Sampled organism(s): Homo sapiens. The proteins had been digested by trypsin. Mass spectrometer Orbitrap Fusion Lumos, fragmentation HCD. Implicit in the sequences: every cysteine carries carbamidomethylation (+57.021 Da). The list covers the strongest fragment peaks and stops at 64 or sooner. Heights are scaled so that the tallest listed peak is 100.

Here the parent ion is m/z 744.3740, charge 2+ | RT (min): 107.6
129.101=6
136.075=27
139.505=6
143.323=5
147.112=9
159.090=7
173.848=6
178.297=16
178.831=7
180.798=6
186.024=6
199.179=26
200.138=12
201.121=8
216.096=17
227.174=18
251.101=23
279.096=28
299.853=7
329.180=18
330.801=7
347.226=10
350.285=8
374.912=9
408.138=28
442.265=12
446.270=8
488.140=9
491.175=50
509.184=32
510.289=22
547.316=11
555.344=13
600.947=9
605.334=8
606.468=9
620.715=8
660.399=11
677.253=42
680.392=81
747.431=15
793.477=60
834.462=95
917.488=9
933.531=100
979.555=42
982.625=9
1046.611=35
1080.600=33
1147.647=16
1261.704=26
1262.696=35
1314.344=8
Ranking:
* [Formyl]-SYETWIGIYTVK (high, 85%)
PTMs: formylation on the N-terminus; Molecular formula: C71H102N14O21; Backbone bonds with an ion: 8 of 11; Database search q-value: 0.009; Protein match: Mammalian ependymin-related protein 1 (EPDR1, Q9UM22); Protein positions: 159-170; Taxon: Homo sapiens; Residues the ladder does not order: S1-Y2, G7-I8, T10-V11
Peak identities: 129.101: y1-H2O | 136.075: imm. Y | 147.112: y1 | 159.090: imm. W | 201.121: int. TV | 251.101: a2 | 279.096: b2 | 347.226: y3 | 408.138: b3 | 491.175: b4-H2O | 509.184: b4 | 510.289: y4 | 677.253: b5-H2O | 680.392: y6 | 793.477: y7 | 979.555: y8 | 1080.600: y9